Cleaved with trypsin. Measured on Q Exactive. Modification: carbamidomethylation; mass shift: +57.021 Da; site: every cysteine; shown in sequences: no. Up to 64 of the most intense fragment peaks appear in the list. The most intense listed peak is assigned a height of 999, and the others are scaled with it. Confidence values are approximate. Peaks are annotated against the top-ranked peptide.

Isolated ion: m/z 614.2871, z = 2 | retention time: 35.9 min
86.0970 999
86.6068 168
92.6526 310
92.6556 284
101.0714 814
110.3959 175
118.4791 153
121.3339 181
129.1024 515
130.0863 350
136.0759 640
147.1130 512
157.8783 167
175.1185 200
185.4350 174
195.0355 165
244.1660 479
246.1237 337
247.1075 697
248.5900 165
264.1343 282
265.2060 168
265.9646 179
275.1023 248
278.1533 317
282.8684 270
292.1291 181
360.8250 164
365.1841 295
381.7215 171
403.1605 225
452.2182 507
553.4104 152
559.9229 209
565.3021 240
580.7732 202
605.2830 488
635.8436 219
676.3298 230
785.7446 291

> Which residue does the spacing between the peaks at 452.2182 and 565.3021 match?
Difference 113.0839, in line with leucine or isoleucine (L/I) (residue mass 113.0841).

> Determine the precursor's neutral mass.
Evaluating 2 × (m/z − 1.00728) gives 1226.560 Da.

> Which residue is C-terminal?
Lysine, written K.

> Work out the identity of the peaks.
imm(L/I) 86.0970 | a1 101.0714 | y1-H2O 129.1024 | y1-NH3 130.0863 | imm(Y) 136.0759 | y1 147.1130 | a2 264.1343 | b2-NH3 275.1023 | y2 278.1533 | b2 292.1291 | y3 365.1841 | b3-NH3 403.1605 | y4 452.2182 | y5 565.3021 | p-H2O^2+ 605.2830 | y6-NH3 676.3298

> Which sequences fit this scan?
QYQDQLSSMK, secure

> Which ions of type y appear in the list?
y1, y2, y3, y4 and y5.

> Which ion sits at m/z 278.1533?
m/z 278.1533, ion y2, the last 2 residues (MK), charge 1+.

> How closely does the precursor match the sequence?
The expected m/z is 614.2873, making the error -0.4 ppm.

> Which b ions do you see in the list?
b2.